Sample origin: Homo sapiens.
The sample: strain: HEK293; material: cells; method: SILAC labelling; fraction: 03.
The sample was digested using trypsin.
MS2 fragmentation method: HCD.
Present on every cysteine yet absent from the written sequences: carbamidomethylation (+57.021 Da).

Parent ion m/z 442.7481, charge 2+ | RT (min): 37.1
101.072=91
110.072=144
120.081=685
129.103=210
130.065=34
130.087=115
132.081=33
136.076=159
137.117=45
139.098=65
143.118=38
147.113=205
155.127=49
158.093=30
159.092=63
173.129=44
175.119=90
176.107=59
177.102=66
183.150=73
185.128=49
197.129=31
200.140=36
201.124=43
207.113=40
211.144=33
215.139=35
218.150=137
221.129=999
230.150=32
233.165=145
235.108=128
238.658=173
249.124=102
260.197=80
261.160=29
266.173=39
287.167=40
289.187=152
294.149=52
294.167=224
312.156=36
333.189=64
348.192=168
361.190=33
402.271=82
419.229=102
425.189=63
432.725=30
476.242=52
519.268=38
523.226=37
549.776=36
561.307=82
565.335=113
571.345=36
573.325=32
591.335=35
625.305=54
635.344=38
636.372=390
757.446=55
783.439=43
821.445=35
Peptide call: TFAYLAAK, near certain
PTMs: none | Chemical formula: C43H65N9O11 | Theoretical neutral mass: 883.4804 Da | Matched intensity: 60% | Backbone bonds with an ion: 7 of 7 | Organism: Homo sapiens
Peak identities: 120.081 (immonium F), 129.103 (y1-H2O), 130.087 (y1-NH3), 136.076 (immonium Y), 147.113 (y1), 185.128 (internal LA), 200.140 (y2-H2O), 201.124 (y2-NH3), 207.113 (internal AY-CO), 218.150 (y2), 221.129 (a2), 235.108 (internal AY), 249.124 (b2), 289.187 (y3), 348.192 (internal AYL), 402.271 (y4), 419.229 (internal AYLA), 565.335 (y5), 636.372 (y6), 783.439 (y7)